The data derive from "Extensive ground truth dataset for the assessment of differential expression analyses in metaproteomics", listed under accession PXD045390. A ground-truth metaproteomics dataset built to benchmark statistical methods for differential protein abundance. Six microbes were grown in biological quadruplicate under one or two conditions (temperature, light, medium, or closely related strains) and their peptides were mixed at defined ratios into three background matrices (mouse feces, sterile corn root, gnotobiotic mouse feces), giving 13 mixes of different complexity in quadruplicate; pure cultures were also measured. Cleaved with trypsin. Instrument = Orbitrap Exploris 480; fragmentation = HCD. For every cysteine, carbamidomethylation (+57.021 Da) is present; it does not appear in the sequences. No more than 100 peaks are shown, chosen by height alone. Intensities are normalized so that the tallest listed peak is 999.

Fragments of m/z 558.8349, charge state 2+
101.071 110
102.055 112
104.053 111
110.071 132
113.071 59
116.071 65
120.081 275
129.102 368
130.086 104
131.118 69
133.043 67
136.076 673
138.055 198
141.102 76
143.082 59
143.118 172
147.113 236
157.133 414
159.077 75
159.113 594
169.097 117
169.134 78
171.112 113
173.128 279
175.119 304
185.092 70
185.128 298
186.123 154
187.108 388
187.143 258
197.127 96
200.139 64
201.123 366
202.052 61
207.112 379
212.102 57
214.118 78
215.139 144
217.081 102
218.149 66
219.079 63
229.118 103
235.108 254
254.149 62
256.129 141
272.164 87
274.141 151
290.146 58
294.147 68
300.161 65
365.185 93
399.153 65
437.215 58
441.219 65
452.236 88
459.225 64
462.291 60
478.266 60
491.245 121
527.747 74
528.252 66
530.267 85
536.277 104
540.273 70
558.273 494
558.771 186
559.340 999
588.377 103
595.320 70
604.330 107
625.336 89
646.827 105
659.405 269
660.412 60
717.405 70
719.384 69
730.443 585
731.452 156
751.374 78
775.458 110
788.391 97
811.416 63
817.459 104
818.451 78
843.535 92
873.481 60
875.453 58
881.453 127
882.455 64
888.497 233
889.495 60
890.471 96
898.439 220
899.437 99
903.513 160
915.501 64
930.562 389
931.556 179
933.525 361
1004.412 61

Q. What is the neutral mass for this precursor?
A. Applying (m/z − 1.00728) × 2 yields 1115.655 Da.

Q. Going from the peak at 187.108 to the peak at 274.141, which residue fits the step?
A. Gap of 87.033 observed, consistent with residue mass 87.032 for serine (S).

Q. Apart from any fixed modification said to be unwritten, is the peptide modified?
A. Negative.

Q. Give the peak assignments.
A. {"147.113": "y1 +K", "218.149": "y2 +A", "588.377": "y6", "659.405": "y7 +A", "730.443": "y8 +A", "843.535": "y9 +I", "930.562": "y10 +S", "187.108": "b2 +SV", "274.141": "b3 +S", "129.102": "y1-H2O", "130.086": "y1-NH3", "200.139": "y2-H2O", "201.123": "y2-NH3", "169.097": "b2-H2O", "256.129": "b3-H2O", "159.113": "a2", "214.118": "int(AAA)", "660.412": "y7 isotope", "731.452": "y8 isotope"}

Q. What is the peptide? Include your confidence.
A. SVSIAAASIVAK, 99%
Probable second peptide in the scan: YAANAFLAM(ox)K/2 at m/z 558.28, with b2 235.108, y2 294.147, y3 365.185, y4 478.266, y5 625.336, b7 751.374, y8 881.453